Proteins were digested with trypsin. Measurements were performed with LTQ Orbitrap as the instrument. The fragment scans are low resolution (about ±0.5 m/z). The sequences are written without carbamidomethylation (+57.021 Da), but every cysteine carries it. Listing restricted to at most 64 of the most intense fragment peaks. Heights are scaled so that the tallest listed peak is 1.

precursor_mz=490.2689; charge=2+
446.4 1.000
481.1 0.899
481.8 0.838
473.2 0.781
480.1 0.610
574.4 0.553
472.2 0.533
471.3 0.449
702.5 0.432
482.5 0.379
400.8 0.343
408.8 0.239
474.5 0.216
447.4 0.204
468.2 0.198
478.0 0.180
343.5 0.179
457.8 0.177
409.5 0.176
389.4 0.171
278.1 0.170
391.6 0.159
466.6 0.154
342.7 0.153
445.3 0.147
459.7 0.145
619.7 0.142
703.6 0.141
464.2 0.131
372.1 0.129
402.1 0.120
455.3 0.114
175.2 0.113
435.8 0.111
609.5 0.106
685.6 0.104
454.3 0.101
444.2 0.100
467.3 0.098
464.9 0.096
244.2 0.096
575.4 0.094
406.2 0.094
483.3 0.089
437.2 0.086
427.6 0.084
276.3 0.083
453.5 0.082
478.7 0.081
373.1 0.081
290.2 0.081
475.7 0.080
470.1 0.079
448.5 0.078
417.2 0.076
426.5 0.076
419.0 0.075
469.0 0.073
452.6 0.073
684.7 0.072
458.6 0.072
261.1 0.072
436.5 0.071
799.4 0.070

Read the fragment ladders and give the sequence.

Given a precursor m/z of 490.2689 and a charge of 2+, the neutral mass equals 978.523 Da.

y series, reading in from the C-terminus, initial value water plus a proton (19.018):
y1 175.2: +156.2 = R
y2 276.3: +101.1 = T
y3 389.4: +113.1 = L/I
y4 446.4: +57.0 = G
y5 574.4: +128.0 = K/Q
y6 702.5: +128.1 = K/Q
Step from the final y ion to the whole peptide (MH+): 277.0 = a mass that would fit N + Y

Reading from the N-terminal end, the b series starts at a proton (1.007):
b2 278.1: +277.1 = a mass that would fit N + Y
b3 406.2: +128.1 = K/Q

Partial sequence: [gap 277.1](K/Q)(K/Q)GLTR. L = Leu or Ile.

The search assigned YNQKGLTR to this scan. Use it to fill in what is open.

YN weighs 277.106, for the gap of 277.1.
The peptide's calculated mass is 978.525 Da.

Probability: 99%
Ions assigned:
175.2  y1
276.3  y2
389.4  y3
446.4  y4
574.4  y5
702.5  y6
278.1  b2
406.2  b3
684.7  y6-H2O
799.4  y7-NH3
261.1  b2-NH3
481.1  precursor-H2O++
447.4  y4 isotope
575.4  y5 isotope
703.6  y6 isotope